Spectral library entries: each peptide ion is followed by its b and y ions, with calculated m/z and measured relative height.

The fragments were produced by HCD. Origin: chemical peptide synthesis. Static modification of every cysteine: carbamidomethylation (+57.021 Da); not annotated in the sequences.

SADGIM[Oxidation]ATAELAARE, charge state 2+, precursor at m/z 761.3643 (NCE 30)
148.060 3 y1
159.076 20 b2
274.103 12 b3
304.162 11 y2
331.125 51 b4
375.199 23 y3
444.209 19 b5
446.236 33 y4
539.763 6 y10^2+
559.320 29 y5
591.244 7 b6
596.306 3 y11^2+
662.281 5 b7
687.838 1 b14^2+
688.362 31 y6
759.400 62 y7
860.447 79 y8
931.484 100 y9
963.409 3 b10
1078.520 97 y10
1191.604 4 y11
1248.625 7 y12
1363.652 4 y13

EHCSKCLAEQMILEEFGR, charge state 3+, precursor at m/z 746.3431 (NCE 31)
175.119 8 y1
190.108 1 y3^2+
232.140 6 y2
267.109 32 b2
379.209 20 y3
427.139 8 b3
493.713 3 b8^2+
508.251 20 y4
558.234 8 b9^2+
622.263 12 b10^2+
637.294 52 y5
642.266 3 b5
687.784 10 b11^2+
744.326 3 b12^2+
750.378 100 y6
863.462 59 y7
915.381 3 b7
985.960 6 y16^2+
994.503 36 y8
1115.461 3 b9
1122.561 17 y9
1251.604 9 y10
1322.641 5 y11

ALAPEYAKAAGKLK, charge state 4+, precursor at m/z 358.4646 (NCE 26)
147.113 4 y1
185.128 18 b2
256.166 2 b3
258.679 1 y5^2+
260.197 3 y2
294.197 4 y6^2+
358.245 2 y7^2+
392.564 100 y11^3+
393.763 4 y8^2+
416.243 12 y12^3+
445.313 4 y4
475.295 12 y9^2+
516.350 6 y5
539.816 18 y10^2+
587.388 8 y6
588.343 32 y11^2+
623.861 2 y12^2+
715.482 2 y7
786.520 2 y8
949.583 2 y9

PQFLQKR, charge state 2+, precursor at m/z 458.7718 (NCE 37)
175.119 49 y1
226.119 46 b2
272.682 2 y4^2+
303.214 10 y2
346.216 2 y5^2+
373.187 8 b3
410.245 1 y6^2+
431.272 17 y3
544.357 33 y4
691.425 100 y5
742.425 1 b6
819.484 59 y6

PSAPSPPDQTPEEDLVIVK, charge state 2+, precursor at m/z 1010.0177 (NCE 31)
147.113 13 y1
185.092 10 b2
246.181 19 y2
256.129 17 b3
353.182 5 b4
359.265 15 y3
440.214 22 b5
458.334 5 y4
537.267 3 b6
571.418 8 y5
686.445 2 y6
741.888 3 y13^2+
749.346 5 b8
790.414 100 y14^2+
815.487 1 y7
833.930 2 y15^2+
877.405 4 b9
882.457 11 y16^2+
917.975 6 y17^2+
978.453 9 b10
1041.583 18 y9
1142.630 6 y10
1204.548 1 b12
1270.689 4 y11
1385.716 3 y12
1448.618 5 b14
1482.769 9 y13
1579.821 17 y14
1660.770 2 b16
1666.853 3 y15
1763.906 3 y16

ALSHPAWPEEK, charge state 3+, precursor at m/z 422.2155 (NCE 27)
147.113 7 y1
185.128 13 b2
251.629 14 y4^2+
276.155 20 y2
405.198 4 y3
409.219 5 b4
428.714 14 y7^2+
497.243 13 y8^2+
502.251 72 y4
506.272 4 b5
540.759 24 y9^2+
577.309 10 b6
597.301 19 y10^2+
688.330 14 y5
759.367 7 y6
763.389 3 b7
856.420 100 y7

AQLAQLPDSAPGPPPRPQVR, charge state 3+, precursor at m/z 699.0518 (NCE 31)
175.119 5 y1
200.103 31 b2
313.187 24 b3
384.224 6 b4
473.783 1 y8^2+
499.299 2 y4
512.283 4 b5
550.820 7 y10^2+
586.338 2 y11^2+
625.367 4 b6
629.854 37 y12^2+
687.368 4 y13^2+
735.894 100 y14^2+
792.436 25 y15^2+
847.455 3 b17^2+
856.466 18 y16^2+
891.984 28 y17^2+
948.526 20 y18^2+